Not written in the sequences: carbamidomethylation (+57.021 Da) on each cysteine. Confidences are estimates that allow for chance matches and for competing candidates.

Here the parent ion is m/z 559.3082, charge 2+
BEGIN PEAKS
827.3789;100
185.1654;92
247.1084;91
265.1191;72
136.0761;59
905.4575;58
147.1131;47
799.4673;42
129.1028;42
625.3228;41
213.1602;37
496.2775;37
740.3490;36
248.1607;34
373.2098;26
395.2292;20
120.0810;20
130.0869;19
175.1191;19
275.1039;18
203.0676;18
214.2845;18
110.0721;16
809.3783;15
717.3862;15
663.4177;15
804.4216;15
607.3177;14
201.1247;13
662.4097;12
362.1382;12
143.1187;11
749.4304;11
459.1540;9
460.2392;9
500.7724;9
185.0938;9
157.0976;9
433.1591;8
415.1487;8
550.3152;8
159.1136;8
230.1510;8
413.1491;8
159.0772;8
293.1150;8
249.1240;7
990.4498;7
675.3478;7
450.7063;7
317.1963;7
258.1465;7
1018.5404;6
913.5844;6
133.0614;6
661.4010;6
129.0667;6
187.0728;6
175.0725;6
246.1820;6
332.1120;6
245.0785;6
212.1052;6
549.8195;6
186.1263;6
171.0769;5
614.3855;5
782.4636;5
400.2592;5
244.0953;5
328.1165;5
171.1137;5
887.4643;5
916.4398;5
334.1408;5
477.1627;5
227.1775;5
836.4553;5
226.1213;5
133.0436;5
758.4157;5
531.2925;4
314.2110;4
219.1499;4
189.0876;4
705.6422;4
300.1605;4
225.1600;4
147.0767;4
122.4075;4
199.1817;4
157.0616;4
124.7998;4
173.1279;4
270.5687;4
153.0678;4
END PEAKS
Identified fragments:
y1-H2O 129.1028
y1-NH3 130.0869
y1 147.1131
a2 185.1654
b2 213.1602
y2-H2O 258.1465
b3 314.2110
y3 373.2098
y4 460.2392
y10-H2O 2+ 500.7724
y7 717.3862
y8 804.4216
y9-H2O 887.4643
y9 905.4575
y10 1018.5404
First choice: VLTSGSLSPEK
Confidence: 99%
Other contenders: -
Share of listed intensity explained: 27%
Cleavages seen: 7 of 10
Protein: Cleavage stimulation factor subunit 3 (cstf3, F1QIB2)
Order not shown by the fragments: G5-L7, P9-E10
Probable co-eluting peptide: EYSDETFTK (2+), giving y2 248.1607, b2 293.1150, y3 395.2292, y4 496.2775, y5 625.3228, y6 740.3490, y7 827.3789, y8 990.4498

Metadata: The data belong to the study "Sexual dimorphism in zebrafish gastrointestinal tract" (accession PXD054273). Source species: Danio rerio. Experimental condition: material: gastrointestinal tract. The peptides result from digestion with trypsin. The peptide ions were fragmented by HCD; the mass spectrometer was Q Exactive HF.